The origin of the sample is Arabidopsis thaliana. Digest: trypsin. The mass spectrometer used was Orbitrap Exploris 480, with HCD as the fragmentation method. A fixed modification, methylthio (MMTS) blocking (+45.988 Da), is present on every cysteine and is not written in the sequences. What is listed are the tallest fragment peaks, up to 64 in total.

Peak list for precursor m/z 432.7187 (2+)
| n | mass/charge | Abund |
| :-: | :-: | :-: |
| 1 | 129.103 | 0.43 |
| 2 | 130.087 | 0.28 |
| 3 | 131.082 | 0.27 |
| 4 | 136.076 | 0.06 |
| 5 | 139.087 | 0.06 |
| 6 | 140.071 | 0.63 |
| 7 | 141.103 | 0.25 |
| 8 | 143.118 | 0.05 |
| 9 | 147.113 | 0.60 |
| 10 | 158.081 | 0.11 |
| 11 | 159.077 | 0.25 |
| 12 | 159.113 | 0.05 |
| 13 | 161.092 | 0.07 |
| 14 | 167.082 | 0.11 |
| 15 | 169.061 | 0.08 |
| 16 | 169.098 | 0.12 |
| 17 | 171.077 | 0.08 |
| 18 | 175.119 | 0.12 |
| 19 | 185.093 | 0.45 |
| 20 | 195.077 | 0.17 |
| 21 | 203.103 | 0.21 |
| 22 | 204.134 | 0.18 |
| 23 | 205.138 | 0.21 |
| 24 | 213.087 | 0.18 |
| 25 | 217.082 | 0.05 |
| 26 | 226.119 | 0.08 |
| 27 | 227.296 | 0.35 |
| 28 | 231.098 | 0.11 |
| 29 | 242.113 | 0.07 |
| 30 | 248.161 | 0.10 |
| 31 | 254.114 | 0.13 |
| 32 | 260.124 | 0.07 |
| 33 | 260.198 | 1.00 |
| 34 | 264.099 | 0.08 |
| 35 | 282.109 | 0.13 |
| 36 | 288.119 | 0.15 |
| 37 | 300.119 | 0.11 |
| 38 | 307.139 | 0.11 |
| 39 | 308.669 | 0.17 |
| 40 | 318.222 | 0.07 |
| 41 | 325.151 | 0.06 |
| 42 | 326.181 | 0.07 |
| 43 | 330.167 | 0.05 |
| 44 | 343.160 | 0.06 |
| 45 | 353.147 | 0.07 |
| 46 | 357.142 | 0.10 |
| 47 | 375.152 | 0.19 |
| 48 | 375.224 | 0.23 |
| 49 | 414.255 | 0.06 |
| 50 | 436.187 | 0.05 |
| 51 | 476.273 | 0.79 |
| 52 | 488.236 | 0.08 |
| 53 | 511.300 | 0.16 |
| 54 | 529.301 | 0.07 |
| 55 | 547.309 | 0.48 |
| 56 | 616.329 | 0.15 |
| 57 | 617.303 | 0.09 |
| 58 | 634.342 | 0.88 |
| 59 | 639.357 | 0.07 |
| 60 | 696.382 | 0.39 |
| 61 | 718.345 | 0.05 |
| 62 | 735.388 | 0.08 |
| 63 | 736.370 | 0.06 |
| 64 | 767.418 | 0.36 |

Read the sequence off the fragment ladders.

Precursor record: m/z 432.7187 | charge 2+ | neutral mass 863.423 Da.

y ladder (C-terminus first), start = water + proton (19.018):
y1 147.113: +128.095 = K
y2 260.198: +113.085 = L/I
y3 375.224: +115.026 = D
y4 476.273: +101.049 = T
y5 547.309: +71.036 = A
y6 634.342: +87.033 = S
y7 735.388: +101.046 = T
The gap from the last y ion to the whole peptide (MH+) is 129.04, which corresponds to E

The peptide assignment is ETSATDLK, for which the calculated mass is 863.424 Da. Telling L from I takes more than these masses.

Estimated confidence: almost certain
Labelled peaks: 129.10: y1-H2O, 130.09: y1-NH3, 131.08: internal SA-CO, 147.11: y1, 159.08: internal SA, 203.10: a2, 213.09: b2-H2O, 217.08: internal TD, 231.10: b2, 242.11: internal TSA-H2O, 260.12: internal TSA, 260.20: y2, 288.12: internal ATD, 300.12: b3-H2O, 308.67: y6-H2O(2+), 330.17: internal TDL, 375.15: internal SATD, 375.22: y3, 476.27: y4, 529.30: y5-H2O, 547.31: y5, 616.33: y6-H2O, 634.34: y6, 735.39: y7